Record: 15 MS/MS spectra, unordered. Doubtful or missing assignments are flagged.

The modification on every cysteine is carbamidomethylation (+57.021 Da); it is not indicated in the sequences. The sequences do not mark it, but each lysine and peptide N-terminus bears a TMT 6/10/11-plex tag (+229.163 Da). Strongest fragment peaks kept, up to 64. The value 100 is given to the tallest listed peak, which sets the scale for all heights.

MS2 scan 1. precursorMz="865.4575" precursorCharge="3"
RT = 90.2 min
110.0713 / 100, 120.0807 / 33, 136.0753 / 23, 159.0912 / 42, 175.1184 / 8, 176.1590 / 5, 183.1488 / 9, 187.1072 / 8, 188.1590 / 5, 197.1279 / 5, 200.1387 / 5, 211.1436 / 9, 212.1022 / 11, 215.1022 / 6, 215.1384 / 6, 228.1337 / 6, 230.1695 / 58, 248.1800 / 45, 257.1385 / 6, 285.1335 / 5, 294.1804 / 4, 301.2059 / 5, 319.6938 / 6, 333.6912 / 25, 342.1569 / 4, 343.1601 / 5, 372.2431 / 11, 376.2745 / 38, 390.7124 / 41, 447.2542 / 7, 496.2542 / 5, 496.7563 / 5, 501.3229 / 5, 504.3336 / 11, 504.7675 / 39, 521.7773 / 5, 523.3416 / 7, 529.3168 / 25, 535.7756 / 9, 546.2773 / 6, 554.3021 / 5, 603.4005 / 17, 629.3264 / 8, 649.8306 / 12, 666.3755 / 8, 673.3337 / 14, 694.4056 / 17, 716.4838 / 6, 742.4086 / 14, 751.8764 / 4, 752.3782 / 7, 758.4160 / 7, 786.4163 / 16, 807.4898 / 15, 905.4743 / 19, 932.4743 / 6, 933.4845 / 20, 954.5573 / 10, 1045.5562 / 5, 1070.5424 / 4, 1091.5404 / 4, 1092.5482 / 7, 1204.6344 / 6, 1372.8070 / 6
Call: unidentified

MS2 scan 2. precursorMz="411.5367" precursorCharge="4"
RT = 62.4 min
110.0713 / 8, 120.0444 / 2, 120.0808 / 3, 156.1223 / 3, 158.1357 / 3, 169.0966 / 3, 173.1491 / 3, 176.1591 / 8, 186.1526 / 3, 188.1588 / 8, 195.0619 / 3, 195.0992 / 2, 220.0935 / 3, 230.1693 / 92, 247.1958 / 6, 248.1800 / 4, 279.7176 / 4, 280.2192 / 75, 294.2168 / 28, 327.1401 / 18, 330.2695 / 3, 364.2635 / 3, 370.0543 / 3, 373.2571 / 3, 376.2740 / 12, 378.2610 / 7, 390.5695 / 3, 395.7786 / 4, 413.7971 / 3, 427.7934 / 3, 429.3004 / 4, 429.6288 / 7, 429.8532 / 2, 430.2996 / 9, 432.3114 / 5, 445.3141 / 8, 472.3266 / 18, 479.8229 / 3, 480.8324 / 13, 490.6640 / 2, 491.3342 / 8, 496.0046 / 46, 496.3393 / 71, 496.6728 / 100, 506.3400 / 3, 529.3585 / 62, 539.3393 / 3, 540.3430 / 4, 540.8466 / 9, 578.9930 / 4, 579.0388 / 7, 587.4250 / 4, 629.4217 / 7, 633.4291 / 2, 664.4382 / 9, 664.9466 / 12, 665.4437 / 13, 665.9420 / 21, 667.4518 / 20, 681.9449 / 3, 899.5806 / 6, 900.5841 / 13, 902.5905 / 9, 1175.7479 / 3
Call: unidentified

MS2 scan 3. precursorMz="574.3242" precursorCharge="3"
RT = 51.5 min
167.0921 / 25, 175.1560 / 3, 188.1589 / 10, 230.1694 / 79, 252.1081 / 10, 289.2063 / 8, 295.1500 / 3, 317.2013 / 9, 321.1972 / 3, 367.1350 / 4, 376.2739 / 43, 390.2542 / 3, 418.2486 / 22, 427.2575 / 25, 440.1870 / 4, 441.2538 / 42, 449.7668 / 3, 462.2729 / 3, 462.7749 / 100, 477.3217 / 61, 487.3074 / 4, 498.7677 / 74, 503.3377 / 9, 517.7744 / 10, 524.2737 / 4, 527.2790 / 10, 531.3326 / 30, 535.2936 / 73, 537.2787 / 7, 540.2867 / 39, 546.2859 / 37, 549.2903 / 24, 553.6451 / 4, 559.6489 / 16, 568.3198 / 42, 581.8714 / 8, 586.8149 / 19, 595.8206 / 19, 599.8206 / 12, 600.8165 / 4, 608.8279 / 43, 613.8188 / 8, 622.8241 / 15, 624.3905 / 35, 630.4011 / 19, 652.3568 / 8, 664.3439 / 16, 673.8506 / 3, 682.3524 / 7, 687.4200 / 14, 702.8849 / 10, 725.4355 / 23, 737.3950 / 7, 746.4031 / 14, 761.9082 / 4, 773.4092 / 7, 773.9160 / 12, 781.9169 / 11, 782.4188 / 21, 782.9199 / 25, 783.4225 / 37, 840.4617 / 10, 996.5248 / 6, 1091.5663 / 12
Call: no reliable match

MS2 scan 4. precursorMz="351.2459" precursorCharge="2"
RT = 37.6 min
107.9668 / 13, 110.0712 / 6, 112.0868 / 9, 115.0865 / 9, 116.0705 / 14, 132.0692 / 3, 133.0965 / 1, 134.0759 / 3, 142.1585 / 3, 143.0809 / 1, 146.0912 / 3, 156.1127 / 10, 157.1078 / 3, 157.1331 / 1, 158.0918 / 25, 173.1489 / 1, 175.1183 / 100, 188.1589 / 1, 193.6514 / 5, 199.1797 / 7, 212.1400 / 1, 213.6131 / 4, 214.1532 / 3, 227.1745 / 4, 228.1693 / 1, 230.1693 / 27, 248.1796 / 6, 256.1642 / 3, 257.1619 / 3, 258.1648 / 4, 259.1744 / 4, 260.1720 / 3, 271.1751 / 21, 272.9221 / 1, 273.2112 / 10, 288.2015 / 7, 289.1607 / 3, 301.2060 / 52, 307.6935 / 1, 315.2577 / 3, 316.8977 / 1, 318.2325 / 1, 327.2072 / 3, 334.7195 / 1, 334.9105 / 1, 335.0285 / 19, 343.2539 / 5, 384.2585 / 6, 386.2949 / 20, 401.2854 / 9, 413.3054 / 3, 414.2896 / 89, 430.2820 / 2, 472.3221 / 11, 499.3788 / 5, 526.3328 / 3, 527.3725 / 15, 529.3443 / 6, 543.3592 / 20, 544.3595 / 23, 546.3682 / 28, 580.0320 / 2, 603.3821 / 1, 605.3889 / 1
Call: no reliable match

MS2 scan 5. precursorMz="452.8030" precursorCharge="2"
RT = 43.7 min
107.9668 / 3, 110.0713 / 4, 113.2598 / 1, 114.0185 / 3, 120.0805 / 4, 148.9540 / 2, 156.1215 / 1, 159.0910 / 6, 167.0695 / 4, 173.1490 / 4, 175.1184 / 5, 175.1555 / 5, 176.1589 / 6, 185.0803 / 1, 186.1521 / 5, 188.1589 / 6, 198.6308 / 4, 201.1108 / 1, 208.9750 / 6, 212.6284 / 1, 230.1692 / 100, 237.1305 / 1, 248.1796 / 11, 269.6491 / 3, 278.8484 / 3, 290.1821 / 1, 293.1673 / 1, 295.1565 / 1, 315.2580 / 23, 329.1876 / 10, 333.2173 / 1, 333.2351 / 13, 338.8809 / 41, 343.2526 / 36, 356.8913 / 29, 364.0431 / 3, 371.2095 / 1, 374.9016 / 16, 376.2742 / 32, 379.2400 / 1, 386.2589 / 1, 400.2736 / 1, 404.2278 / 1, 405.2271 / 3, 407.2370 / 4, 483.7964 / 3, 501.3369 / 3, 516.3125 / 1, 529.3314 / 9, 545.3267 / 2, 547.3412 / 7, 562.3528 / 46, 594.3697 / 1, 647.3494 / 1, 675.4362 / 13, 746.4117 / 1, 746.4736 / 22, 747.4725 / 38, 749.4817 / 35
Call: unidentified

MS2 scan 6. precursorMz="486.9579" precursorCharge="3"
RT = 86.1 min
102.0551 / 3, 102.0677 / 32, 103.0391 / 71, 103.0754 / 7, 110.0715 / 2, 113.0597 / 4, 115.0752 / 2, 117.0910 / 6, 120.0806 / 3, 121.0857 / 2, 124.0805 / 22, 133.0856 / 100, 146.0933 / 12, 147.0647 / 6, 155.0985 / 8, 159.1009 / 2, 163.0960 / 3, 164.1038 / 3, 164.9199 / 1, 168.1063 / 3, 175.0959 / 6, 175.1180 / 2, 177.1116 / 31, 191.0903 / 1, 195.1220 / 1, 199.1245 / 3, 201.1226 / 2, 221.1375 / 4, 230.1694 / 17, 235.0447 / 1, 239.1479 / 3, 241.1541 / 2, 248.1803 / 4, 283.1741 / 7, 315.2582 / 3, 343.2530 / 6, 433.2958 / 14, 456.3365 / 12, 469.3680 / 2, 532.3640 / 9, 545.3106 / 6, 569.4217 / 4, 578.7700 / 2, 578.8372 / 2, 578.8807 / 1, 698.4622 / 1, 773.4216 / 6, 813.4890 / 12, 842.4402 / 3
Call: unknown

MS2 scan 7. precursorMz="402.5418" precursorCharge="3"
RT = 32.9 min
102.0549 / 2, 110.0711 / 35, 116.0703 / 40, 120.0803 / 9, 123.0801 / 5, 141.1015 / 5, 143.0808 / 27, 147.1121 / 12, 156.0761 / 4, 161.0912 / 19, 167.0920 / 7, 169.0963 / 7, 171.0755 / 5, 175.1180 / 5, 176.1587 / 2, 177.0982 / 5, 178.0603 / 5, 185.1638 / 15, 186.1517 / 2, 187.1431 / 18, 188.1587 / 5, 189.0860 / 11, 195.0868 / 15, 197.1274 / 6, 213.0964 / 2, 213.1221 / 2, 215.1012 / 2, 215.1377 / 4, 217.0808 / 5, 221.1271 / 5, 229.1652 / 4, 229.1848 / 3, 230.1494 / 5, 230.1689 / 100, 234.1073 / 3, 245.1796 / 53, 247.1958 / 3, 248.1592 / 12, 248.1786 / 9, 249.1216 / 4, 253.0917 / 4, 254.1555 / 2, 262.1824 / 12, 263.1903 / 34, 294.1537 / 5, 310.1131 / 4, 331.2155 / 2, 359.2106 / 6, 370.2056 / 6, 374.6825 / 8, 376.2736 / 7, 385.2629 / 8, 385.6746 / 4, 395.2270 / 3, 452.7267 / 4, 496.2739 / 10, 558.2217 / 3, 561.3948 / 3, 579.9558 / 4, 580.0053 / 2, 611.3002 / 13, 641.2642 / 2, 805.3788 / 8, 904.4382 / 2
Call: no peptide assigned

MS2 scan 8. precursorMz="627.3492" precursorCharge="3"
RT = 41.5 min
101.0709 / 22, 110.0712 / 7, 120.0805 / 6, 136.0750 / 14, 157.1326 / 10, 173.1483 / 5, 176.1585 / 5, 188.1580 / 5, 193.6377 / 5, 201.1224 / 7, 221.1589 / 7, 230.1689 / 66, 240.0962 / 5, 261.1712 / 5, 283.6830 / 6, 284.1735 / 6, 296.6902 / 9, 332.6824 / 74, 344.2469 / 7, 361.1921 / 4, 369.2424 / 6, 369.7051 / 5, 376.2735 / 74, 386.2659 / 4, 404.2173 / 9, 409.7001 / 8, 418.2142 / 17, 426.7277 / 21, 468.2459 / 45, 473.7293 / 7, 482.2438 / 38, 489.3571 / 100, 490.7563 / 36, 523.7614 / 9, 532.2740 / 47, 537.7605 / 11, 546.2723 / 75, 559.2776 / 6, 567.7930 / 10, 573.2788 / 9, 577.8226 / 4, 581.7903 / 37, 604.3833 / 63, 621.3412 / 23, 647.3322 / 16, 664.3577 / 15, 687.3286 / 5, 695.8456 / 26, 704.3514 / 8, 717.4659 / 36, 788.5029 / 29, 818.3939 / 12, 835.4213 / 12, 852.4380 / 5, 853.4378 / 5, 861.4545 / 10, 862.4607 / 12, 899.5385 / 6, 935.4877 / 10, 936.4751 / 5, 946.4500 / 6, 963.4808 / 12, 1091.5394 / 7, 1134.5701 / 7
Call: no reliable match

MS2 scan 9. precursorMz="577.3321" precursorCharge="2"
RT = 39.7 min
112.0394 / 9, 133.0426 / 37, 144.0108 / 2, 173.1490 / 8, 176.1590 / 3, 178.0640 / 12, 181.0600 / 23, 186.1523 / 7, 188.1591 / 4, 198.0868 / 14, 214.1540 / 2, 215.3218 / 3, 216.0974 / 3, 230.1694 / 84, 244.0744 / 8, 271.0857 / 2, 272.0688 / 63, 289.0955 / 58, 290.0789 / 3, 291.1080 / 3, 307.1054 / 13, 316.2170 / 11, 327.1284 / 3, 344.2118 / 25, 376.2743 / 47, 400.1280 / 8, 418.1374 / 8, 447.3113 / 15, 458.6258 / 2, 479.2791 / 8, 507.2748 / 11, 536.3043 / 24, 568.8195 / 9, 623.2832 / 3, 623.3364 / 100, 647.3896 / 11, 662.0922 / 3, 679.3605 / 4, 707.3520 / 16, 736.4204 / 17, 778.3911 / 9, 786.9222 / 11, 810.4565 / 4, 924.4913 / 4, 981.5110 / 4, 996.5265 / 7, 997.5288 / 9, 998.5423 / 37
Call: no peptide assigned

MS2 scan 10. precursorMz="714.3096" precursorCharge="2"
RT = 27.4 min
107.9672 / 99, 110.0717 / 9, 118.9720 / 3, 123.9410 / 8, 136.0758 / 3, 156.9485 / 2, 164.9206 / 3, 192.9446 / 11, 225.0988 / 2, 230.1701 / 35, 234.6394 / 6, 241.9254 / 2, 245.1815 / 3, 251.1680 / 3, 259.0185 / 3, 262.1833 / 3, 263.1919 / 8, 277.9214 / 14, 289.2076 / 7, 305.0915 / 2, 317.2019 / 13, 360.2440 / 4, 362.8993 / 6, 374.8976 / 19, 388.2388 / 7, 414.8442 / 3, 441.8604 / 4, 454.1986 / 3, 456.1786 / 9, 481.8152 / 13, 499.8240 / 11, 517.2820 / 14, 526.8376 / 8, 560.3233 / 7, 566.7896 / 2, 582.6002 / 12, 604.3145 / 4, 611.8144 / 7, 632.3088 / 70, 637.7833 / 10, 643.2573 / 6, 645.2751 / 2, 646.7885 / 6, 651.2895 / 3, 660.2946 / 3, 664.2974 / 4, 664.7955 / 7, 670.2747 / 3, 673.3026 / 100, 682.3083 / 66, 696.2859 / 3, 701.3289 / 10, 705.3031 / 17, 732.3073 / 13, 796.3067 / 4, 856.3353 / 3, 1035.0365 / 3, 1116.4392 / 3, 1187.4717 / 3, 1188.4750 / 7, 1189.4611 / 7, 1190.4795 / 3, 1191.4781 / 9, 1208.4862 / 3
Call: unknown

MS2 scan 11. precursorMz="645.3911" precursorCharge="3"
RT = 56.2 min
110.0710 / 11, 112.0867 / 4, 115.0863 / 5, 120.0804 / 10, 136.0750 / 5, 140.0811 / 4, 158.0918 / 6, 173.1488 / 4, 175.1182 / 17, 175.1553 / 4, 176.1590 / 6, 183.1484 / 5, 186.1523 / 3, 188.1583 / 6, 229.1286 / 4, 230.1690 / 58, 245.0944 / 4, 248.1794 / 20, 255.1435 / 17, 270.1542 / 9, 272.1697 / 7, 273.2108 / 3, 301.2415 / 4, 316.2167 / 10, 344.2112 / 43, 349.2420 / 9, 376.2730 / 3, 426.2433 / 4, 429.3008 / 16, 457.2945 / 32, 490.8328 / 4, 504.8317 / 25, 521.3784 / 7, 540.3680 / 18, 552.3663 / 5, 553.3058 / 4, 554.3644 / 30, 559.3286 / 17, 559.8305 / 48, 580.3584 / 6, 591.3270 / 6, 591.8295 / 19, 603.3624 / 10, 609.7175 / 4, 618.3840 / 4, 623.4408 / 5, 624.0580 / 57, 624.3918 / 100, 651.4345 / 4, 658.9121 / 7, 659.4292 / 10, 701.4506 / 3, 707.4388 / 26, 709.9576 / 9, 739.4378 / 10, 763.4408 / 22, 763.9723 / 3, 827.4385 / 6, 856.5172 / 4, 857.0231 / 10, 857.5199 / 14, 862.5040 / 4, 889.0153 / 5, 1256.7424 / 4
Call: NLPPKVPITPM[+15.9949]PR
Reliability: 0.90
Modified residues: oxidation on M11
Monoisotopic mass: 1933.1589 Da
From protein: Structure-specific endonuclease subunit SLX4 (Slx4, Q6P1D7)
Species: Mus musculus
Fragment annotation:
112.0867,immonium R-NH3
158.0918,y1-NH3
175.1182,y1
230.1690,tag ion
255.1435,y2-NH3
272.1697,y2
316.2167,a1
344.2112,b1
429.3008,a2
457.2945,b2
504.8317,b5²⁺
552.3663,internal PPK
553.3058,y5-CH4SO
554.3644,b6²⁺
624.0580,precursor-CH4SO³⁺
624.3918,precursor-CH4SO³⁺+i
651.4345,internal PPKV
659.4292,b8²⁺
707.4388,y11-CH4SO²⁺
709.9576,b9²⁺
739.4378,y11²⁺
763.4408,y7-CH4SO
827.4385,y7
862.5040,y8-CH4SO

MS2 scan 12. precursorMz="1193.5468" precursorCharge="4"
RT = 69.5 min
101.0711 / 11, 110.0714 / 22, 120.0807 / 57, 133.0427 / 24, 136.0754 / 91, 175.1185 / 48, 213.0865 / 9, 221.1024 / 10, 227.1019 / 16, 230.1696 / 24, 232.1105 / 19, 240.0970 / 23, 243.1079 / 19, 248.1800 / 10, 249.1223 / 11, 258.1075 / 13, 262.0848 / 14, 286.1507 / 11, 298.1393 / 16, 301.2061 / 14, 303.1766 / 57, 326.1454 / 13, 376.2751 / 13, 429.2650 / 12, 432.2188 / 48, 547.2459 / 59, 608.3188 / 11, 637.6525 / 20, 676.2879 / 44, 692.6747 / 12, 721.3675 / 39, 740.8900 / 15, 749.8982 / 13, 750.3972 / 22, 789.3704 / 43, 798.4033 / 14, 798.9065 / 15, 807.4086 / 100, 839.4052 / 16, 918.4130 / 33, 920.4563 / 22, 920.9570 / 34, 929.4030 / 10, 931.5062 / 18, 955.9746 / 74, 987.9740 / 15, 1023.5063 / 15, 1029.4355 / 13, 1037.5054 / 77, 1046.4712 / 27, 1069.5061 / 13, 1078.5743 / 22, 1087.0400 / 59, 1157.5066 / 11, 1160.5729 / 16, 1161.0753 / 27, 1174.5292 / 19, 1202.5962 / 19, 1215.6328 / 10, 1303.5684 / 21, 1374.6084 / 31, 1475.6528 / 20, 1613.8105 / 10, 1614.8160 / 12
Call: no peptide assigned

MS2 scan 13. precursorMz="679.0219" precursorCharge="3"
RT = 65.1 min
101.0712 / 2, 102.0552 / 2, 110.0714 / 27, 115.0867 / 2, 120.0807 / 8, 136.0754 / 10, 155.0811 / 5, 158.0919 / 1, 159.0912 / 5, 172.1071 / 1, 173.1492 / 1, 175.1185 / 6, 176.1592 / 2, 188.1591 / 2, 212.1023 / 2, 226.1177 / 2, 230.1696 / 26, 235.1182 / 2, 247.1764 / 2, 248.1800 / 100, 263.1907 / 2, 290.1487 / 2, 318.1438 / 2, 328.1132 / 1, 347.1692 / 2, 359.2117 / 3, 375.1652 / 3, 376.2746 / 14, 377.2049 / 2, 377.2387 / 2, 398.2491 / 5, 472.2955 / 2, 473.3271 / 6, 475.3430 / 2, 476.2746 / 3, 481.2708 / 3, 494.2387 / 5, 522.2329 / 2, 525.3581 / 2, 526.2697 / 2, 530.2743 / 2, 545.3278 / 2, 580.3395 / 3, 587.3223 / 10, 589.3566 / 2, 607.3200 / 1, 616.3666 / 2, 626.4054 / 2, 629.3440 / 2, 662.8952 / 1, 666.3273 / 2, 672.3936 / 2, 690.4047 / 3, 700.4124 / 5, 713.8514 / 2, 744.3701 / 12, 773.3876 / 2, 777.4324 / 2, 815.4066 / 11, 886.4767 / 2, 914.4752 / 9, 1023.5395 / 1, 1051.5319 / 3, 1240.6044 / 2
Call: unidentified

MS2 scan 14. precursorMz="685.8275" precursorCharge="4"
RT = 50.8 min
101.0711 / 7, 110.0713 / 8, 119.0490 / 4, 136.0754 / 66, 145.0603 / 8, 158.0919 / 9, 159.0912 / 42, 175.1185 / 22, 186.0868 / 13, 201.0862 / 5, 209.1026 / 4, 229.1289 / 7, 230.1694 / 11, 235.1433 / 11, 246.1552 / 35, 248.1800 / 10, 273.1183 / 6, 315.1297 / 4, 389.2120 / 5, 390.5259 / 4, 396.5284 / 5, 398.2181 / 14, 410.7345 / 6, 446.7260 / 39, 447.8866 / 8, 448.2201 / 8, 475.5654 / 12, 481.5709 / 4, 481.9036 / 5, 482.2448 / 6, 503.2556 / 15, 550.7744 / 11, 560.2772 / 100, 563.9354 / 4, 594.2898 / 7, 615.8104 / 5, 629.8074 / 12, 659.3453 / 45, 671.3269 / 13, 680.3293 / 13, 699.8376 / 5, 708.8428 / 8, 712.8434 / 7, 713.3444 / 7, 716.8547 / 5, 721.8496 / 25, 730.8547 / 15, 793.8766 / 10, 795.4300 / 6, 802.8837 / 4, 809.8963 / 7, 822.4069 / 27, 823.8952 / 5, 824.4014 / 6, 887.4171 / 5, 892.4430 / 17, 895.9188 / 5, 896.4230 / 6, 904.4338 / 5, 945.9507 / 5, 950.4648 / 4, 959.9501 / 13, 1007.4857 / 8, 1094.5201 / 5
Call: unknown

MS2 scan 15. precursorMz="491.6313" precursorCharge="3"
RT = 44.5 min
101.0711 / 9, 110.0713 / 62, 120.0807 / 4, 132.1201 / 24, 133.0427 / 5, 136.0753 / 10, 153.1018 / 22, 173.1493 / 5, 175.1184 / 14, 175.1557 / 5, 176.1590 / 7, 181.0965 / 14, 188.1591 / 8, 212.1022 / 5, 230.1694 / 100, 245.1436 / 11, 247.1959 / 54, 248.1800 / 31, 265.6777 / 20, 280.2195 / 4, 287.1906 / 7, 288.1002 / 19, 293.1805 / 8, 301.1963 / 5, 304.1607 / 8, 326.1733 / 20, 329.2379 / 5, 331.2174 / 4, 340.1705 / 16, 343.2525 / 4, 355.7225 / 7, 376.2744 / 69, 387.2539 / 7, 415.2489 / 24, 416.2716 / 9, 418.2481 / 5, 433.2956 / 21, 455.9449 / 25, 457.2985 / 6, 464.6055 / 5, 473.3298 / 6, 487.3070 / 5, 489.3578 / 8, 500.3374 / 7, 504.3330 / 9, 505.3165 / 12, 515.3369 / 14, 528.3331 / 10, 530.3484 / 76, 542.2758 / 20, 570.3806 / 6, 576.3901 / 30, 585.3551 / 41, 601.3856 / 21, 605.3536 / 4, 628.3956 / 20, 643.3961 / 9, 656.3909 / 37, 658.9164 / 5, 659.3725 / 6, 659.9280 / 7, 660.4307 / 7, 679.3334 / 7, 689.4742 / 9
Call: VSVQTQPQK
Reliability: 0.90
Modified residues: only the fixed ones
Monoisotopic mass: 1471.8764 Da
From protein: BRCA1-associated RING domain protein 1 (Bard1, O70445)
Species: Mus musculus
Fragment annotation:
101.0711,immonium Q
230.1694,tag ion
301.1963,y3²⁺
329.2379,b1
376.2744,y1
416.2716,b2
487.3070,y2-NH3
504.3330,y2
515.3369,b3
601.3856,y3
643.3961,b4

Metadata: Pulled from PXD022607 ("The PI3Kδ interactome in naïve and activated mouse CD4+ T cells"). Origin (species): Mus musculus. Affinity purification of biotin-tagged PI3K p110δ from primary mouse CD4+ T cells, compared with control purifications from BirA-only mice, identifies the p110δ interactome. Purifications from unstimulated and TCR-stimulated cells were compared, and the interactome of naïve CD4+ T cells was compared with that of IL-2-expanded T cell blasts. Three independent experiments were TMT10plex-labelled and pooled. Sample conditions: material: CD4+ T cell blasts; extract: streptavidin affinity purification; mixed: p110δ-AviTag vs control pull-down, unstimulated vs TCR-stimulated. Digestion of the proteins employed trypsin. MS2 spectra: HCD, acquired on Q Exactive Plus.